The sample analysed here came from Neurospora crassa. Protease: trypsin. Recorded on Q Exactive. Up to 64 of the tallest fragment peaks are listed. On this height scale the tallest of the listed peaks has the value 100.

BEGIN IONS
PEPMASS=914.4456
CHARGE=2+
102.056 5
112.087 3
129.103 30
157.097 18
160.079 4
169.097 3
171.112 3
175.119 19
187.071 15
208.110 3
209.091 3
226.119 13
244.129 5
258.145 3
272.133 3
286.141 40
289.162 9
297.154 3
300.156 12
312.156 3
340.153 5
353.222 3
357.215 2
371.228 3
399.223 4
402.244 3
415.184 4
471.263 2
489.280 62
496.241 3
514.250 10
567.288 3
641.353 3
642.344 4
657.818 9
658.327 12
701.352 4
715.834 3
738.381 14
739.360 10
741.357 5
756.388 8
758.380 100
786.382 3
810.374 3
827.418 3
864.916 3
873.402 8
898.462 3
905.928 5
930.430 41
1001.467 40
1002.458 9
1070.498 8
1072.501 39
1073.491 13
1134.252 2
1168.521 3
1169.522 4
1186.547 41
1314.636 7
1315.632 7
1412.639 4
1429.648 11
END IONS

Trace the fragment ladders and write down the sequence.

A precursor at m/z 914.4456 with charge 2+ means a neutral mass of 1826.877 Da.

y ladder as read from the C-terminus, with water plus a proton (19.018) as the base:
y1 175.119: +156.101 = R
y2 289.162: +114.043 = N
y3 402.244: +113.082 = L/I
y4 489.280: +87.036 = S
y6 701.352: +212.072 = a gap that could be D + P
y7 758.380: +57.028 = G
y8 873.402: +115.022 = D
y9 930.430: +57.028 = G
y10 1001.467: +71.037 = A
y11 1072.501: +71.034 = A
y12 1186.547: +114.046 = N
y13 1314.636: +128.089 = K
y14 1429.648: +115.012 = D
From the last y ion to the whole peptide (MH+): 398.24 = a gap, left open

Starting from a proton (1.007), the b series reads from the N-terminus:
b? 157.097: +156.090 = a gap that could be R, or G + V
b? 286.141: +129.044 = E
b? 399.223: +113.082 = L/I
b? 514.250: +115.027 = D
b? 642.344: +128.094 = K
b? 756.388: +114.044 = N
b? 827.418: +71.030 = A
b? 898.462: +71.044 = A
b? 1070.498: +172.036 = a gap that could be D + G

Sequence with mass gaps: [156.090 Da]ELDKNAAGDG[212.072 Da]SLNR. Each L may be isoleucine.

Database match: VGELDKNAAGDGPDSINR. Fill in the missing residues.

156.090: VG, 156.090 by calculation
212.072: PD, 212.080 by calculation
Calculated mass 1826.876 Da; observed 1826.877 Da.

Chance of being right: 99%
Marked peaks: imm(E) = 102.056, imm(R-NH3) = 112.087, a2 = 129.103, b2 = 157.097, y1 = 175.119, int. GE = 187.071, int. DK = 244.129, a3 = 258.145, y2-NH3 = 272.133, b3 = 286.141, y2 = 289.162, int. GEL = 300.156, int. LDK = 357.215, a4 = 371.228, b4 = 399.223, y3 = 402.244, int. GELD = 415.184, y4-H2O = 471.263, y4 = 489.280, b5-H2O = 496.241, b5 = 514.250, b6 = 642.344, y13++ = 657.818, y6 = 701.352, b7-H2O = 738.381, b7-NH3 = 739.360, y7-NH3 = 741.357, b7 = 756.388, y7 = 758.380, b8 = 827.418, y17++ = 864.916, y8 = 873.402, b9 = 898.462, p-NH3++ = 905.928, y9 = 930.430, y10 = 1001.467, b11 = 1070.498, y11 = 1072.501, y12-H2O = 1168.521, y12-NH3 = 1169.522, y12 = 1186.547, y13 = 1314.636, y13 iso1 = 1315.632, y14-NH3 = 1412.639, y14 = 1429.648